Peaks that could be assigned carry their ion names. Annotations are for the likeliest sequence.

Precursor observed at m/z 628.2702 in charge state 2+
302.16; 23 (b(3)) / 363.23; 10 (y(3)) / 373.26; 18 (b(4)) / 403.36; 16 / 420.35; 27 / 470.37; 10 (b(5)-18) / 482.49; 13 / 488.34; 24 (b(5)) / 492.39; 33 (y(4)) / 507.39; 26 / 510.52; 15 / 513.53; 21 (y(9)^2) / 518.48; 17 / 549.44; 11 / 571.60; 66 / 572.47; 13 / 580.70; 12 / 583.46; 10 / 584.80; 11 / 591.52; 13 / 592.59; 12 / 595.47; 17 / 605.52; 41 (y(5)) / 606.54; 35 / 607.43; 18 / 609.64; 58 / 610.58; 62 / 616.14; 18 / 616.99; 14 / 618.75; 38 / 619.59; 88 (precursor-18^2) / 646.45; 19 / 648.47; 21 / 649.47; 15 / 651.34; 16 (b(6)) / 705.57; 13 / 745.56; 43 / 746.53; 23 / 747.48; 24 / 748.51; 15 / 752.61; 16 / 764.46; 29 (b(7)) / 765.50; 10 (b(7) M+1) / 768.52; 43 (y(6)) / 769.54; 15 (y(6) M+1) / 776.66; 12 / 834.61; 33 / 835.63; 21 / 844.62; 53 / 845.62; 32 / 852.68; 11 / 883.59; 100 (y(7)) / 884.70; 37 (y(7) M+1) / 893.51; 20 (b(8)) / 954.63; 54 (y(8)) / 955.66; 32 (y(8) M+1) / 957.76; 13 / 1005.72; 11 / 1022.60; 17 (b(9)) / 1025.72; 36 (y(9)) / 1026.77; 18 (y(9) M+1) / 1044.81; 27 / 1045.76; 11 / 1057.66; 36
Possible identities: {"DDAADYLEESK": "firm, 99%"}
Modified residues: none; Theoretical neutral mass: 1254.5252 Da; Mass error: +0.5 ppm; Explained intensity: 42%; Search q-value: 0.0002; Observed mass: 1254.526 Da

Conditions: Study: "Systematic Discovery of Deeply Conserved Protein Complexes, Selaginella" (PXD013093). Source organism: Selaginella moellendorffii. Recorded for this sample: run type: fraction series; material: green tissue; extract: native protein extract, size exclusion chromatography; fraction: SEC fraction 05. The proteins underwent trypsin digestion. MS/MS acquired on Orbitrap Fusion Lumos. Low-resolution MS/MS; allow 0.5 m/z on fragment masses.